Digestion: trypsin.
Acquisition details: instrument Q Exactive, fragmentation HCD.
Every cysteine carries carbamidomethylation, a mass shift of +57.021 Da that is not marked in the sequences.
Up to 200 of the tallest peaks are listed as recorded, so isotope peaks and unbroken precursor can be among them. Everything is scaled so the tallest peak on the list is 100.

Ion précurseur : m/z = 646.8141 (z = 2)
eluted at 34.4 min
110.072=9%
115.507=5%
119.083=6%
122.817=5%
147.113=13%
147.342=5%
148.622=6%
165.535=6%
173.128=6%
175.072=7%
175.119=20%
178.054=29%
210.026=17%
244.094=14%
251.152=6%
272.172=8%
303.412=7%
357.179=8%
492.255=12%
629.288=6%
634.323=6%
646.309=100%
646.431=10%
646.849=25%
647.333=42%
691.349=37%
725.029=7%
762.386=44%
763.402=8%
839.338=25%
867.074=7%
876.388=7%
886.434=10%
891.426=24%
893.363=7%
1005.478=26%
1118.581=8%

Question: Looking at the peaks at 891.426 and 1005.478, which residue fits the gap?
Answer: A gap of 114.052 fits asparagine (N), residue mass 114.043.

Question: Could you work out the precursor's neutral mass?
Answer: 1291.614 Da, from (m/z − 1.00728) × 2.

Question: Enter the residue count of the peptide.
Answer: 13 residues long.

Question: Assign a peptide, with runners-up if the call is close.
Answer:
* SSLNEAGAAGYPR, 0.99

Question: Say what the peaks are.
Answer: 175.07 [b2+], 175.12 [y1+], 244.09 [int NE], 272.17 [y2+], 492.26 [y4+], 634.32 [y6+], 691.35 [y7+], 762.39 [y8+], 891.43 [y9+], 1005.48 [y10+]

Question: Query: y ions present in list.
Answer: y1, y2, y4, y6, y7, y8, y9 and y10.

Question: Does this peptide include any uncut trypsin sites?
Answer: No missed sites.

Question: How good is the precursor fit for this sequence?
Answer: Error in ppm: -1.6 (calculated m/z 646.8151).

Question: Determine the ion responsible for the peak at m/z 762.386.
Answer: m/z 762.386 is y8+: the last 8 residues (AGAAGYPR), charge 1+.